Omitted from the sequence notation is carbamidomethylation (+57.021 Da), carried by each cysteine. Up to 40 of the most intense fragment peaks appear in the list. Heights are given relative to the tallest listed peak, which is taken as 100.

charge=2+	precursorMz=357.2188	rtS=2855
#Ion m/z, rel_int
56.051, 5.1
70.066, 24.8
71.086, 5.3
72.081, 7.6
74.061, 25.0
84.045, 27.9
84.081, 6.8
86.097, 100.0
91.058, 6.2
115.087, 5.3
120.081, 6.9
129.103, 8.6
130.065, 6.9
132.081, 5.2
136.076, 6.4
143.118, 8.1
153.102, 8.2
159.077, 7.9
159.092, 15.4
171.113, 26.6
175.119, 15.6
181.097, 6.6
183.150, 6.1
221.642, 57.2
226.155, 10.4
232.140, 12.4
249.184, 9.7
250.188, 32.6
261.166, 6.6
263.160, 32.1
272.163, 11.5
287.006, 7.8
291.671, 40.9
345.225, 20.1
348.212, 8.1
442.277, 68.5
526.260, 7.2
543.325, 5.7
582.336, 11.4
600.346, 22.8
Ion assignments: y1 +R 175.12, y2 +G 232.14, y3 +L 345.23, y4 +P 442.28, y4^2 221.64, y5 +T 543.33, y6 +G 600.35, b2 +LG 171.11, b3 +T 272.16, y5-H2O^2 263.16, y6-H2O 582.34, y6-H2O^2 291.67, b2-H2O 153.10, a2 143.12, prec-H2O^2 348.21, int(GT) 159.08, immonium P 70.07, immonium T 74.06, immonium L/I 86.10
Proposed peptide: LGTPLGR 90% or LGTPIGR 10%
Mass alone cannot separate the I and L versions.
Modified residues: none
Formula: C31H56N10O9
Precursor error: -0.2 ppm
Backbone bonds with an ion: 6 of 6
Measured neutral mass: 712.423 Da
Order taken from the database: none

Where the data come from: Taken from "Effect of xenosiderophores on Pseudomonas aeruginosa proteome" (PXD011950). The material is from Pseudomonas aeruginosa PAO1. Recorded for this sample: strain: PAO1; material: cell lysate; medium: iron-starvation medium. Proteolysis: trypsin. The mass spectrometer was Q Exactive.